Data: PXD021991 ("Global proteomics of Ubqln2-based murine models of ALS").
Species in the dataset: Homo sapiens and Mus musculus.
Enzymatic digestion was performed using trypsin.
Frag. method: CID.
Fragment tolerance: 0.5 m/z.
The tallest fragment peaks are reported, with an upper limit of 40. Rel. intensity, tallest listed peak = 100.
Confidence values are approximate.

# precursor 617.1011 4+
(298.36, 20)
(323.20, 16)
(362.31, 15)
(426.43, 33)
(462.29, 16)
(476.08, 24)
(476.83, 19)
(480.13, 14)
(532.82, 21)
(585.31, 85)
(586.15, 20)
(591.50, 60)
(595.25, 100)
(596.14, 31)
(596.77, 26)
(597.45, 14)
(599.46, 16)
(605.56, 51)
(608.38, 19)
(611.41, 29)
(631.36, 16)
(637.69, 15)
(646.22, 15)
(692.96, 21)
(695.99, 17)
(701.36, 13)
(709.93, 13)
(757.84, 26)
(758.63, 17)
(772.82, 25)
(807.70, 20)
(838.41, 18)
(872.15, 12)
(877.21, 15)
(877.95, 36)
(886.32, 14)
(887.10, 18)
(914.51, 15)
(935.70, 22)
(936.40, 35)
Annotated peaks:
595.25	y5
298.36	y5^2
701.36	y12^2
757.84	y13^2 +I
807.70	y14^2 +V
872.15	y15^2 +E
608.38	b4
362.31	b5^2 +D
596.77	b9^2
646.22	b10^2 +V
886.32	b14^2
591.50	b14^3
936.40	b15^2 +V
532.82	b8^2 or y14-H2O^3
637.69	y11^2 or b10-H2O^2
596.14	y5 13C
Best match: (tmt)-IHAGDEVIQVNHQTVPLIPR
Confidence in the match: 0.99
Modified residues: a TMT 6/10/11-plex tag on the N-terminus | Calculated monoisotopic mass: 2464.3753 Da | Mass error: -0.0 ppm | Bonds covered: 9 of 19 | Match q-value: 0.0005 | Measured neutral mass: 2464.375 Da | Order not shown by the fragments: I1-G4, N11-T14, P16-R20